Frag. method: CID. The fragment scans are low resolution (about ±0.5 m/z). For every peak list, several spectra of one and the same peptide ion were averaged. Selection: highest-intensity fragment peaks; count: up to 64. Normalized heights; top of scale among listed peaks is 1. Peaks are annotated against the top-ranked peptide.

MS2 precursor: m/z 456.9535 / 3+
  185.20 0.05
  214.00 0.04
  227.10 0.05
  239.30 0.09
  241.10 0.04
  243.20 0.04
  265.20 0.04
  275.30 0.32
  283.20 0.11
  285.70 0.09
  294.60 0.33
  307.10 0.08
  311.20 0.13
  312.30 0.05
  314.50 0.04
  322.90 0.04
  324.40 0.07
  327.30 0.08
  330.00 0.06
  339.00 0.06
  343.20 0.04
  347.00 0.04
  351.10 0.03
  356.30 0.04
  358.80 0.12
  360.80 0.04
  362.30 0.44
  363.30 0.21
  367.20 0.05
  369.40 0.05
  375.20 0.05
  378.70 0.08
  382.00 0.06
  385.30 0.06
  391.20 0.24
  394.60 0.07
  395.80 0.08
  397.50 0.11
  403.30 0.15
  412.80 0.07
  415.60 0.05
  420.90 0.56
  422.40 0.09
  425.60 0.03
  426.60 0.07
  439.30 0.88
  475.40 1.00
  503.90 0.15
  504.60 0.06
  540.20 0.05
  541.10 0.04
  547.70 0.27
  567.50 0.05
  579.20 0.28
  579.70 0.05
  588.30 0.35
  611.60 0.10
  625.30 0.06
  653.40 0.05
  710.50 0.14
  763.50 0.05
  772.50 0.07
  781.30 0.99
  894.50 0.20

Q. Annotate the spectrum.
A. [(275.30, "y3 +GAK"), (362.30, "y4 +S"), (475.40, "y5 +I"), (588.30, "y6 +L"), (294.60, "y6(2+)"), (358.80, "y8(2+) +GA"), (579.20, "y12(2+)"), (653.40, "b6"), (710.50, "b7 +G"), (781.30, "b8 +A"), (391.20, "b8(2+)"), (894.50, "b9 +L"), (547.70, "b11(2+) +IS"), (185.20, "a2")]

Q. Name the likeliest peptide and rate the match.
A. VIVLDLGALISGAK
ID confidence: 99%
Also possible: nothing close

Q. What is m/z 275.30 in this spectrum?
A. Ion y3 is the peak at m/z 275.30: the last 3 residues (GAK), charge 1+.

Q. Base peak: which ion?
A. The annotation at m/z 475.40 is y5, which stands for the last 5 residues (ISGAK), charge 1+.